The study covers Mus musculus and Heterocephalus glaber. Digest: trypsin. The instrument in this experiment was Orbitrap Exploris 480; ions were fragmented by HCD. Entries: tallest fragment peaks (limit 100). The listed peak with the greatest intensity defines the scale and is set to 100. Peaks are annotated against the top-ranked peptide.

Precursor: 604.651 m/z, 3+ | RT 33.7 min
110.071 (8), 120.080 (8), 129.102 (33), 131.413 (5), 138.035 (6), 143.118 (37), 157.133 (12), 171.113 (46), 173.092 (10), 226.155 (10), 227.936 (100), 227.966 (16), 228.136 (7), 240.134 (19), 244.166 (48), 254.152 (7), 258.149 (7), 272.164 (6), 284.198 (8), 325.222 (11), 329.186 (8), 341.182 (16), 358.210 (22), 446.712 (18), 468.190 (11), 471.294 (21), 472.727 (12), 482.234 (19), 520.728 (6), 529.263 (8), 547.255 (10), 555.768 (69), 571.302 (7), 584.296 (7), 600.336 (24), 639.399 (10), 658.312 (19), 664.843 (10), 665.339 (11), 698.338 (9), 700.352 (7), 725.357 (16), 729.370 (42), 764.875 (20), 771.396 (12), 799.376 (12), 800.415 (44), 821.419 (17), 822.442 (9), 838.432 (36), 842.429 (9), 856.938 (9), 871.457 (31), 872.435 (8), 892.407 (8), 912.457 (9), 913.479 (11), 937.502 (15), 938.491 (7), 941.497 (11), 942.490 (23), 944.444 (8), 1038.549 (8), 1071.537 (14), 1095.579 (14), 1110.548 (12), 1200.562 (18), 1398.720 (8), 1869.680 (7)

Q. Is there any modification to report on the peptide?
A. Modifications to report: none.

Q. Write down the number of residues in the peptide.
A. Residues: 17.

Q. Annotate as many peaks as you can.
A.
244.166 y2
358.210 y3
471.294 y4
600.336 y5
729.370 y6
800.415 y7
871.457 y8
942.490 y9
1071.537 y10
1200.562 y11
664.843 y12^2
764.875 y14^2
821.419 y15^2
856.938 y16^2
171.113 b2
284.198 b3
941.497 b9
129.102 y1-18
226.155 y2-18
341.182 y3-17
143.118 a2
665.339 y12^2 isotope

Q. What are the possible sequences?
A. VAIAEKEEAAAEELNPK 99%

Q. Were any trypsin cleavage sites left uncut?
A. 1 in total, after K6.

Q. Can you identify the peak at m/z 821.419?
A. At m/z 821.419: y15^2, corresponding to the last 15 residues (IAEKEEAAAEELNPK), charge 2+.

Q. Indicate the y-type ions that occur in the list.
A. y2, y3, y4, y5, y6, y7, y8, y9, y10, y11, y12, y14, y15 and y16.

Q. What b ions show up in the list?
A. b2, b3 and b9.